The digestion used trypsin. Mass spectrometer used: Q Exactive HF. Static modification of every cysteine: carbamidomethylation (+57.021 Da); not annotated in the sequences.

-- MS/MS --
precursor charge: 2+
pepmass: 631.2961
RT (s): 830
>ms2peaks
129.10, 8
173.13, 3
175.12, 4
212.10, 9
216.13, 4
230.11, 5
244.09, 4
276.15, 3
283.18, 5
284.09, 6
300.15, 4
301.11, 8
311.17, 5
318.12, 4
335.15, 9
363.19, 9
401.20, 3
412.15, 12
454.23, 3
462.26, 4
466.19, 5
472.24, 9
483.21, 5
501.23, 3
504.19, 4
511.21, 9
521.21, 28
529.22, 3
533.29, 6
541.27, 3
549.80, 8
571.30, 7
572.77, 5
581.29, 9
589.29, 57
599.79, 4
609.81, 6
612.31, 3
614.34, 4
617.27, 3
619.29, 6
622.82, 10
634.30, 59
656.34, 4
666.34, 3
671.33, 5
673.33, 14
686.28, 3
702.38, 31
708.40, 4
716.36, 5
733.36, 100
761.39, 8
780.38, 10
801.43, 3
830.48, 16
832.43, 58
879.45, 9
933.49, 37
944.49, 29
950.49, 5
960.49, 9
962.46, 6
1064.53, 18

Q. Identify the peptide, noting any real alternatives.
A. EGDQVVIGECR
Probability correct: 99%
Also possible: nothing close

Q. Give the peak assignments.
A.
175.12	y(1)
244.09	DQ internal
284.09	b(3)-H2O
300.15	IGE internal
301.11	GDQ internal
318.12	y(2)-NH3
335.15	y(2)
412.15	b(4)-H2O
472.24	y(8)-NH3²⁺
501.23	a(5)
504.19	y(4)-NH3
511.21	b(5)-H2O
521.21	y(4)
529.22	b(5)
617.27	y(5)-NH3
634.30	y(5)
733.36	y(6)
780.38	b(8)-H2O
832.43	y(7)
960.49	y(8)

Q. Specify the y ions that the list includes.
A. y1, y2, y4, y5, y6, y7 and y8.

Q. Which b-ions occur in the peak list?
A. b5.

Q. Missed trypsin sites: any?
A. Missed cleavages: none.

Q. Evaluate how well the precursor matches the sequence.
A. The m/z should be 631.2957 in theory, so the error is +0.6 ppm.